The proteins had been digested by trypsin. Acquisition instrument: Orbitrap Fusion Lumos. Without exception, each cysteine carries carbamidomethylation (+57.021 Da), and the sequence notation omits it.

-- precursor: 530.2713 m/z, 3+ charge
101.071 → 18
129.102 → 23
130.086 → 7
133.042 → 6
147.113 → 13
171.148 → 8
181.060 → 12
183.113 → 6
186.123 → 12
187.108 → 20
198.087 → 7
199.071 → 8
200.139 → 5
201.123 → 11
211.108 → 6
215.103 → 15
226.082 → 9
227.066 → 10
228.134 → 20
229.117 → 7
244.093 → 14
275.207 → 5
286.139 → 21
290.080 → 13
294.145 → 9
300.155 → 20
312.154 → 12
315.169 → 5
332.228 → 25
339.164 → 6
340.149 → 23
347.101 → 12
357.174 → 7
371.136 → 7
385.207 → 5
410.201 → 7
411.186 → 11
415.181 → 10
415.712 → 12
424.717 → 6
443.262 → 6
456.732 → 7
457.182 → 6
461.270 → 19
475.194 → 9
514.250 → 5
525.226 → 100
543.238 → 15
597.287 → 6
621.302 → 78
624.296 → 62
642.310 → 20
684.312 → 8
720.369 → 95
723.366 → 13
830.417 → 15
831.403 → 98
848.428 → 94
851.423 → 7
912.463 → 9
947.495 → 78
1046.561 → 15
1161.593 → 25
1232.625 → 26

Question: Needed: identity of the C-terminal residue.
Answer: Lysine (K).

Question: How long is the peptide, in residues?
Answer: It has 14 residues.

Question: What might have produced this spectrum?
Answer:
1. QDLADVVQVCEGKK	99%

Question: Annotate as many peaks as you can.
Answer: 525.23 (b5-18) | 831.40 (y7-17) | 720.37 (y6) | 848.43 (y7) | 621.30 (y5) | 947.50 (y8) | 624.30 (b6-18) | 1232.63 (y11) | 332.23 (y3) | 1161.59 (y10) | 129.10 (y1-18) | 340.15 (b3-17) | 286.14 (int. ADV) | 187.11 (int. DV-28) | 300.16 (int. DLA) | 642.31 (b6) | 228.13 (int. VQ) | 461.27 (y4) | 101.07 (a1) | 215.10 (int. DV) | 830.42 (y7-18) | 543.24 (b5) | 1046.56 (y9) | 244.09 (b2) | 147.11 (y1) | 290.08 (int. CE) | 723.37 (b7-18) | 347.10 (int. CEG) | 186.12 (int. GK) | 415.71 (y7-18^2) | 411.19 (b4-17) | 201.12 (int. DL-28) | 227.07 (b2-17) | 415.18 (int. DLAD) | 475.19 (int. CEGK) | 226.08 (b2-18) | 229.12 (int. DL) | 851.42 (b8-18) | 410.20 (b4-18) | 130.09 (y1-17) | 357.17 (b3) | 133.04 (C(cam) immonium) | 339.16 (b3-18) | 424.72 (y7^2) | 443.26 (y4-18) | 385.21 (int. ADVV) | 275.21 (y2) | 200.14 (int. VQ-28)

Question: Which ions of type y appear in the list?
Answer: y1, y2, y3, y4, y5, y6, y7, y8, y9, y10 and y11.

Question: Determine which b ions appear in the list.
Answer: b2, b3, b5 and b6.

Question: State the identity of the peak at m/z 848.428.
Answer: The peak at m/z 848.428 is the ion y7, which here means the last 7 residues (QVCEGKK), charge 1+.

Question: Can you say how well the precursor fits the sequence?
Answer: Against the calculated m/z of 530.2715, the error is -0.4 ppm.